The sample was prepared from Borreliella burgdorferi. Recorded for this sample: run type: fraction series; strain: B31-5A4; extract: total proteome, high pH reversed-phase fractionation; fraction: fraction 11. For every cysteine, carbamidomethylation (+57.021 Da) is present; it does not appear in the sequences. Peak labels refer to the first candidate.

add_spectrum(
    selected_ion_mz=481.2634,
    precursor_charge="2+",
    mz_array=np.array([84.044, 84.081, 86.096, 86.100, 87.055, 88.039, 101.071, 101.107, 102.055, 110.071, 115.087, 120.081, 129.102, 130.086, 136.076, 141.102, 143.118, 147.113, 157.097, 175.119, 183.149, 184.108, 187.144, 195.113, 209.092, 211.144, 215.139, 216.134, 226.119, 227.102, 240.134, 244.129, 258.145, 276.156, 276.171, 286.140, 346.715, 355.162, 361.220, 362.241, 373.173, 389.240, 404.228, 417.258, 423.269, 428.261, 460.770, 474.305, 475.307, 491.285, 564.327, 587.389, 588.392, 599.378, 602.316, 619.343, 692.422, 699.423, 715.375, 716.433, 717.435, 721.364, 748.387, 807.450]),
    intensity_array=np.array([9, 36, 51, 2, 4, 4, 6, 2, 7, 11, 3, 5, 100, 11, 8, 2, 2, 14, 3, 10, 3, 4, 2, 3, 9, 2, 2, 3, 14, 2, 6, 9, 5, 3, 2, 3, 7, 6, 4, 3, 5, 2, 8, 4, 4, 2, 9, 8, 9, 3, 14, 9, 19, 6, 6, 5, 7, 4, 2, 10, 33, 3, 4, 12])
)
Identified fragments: no ion series assigned
Plausible peptides: none found
Measured neutral mass: 960.512 Da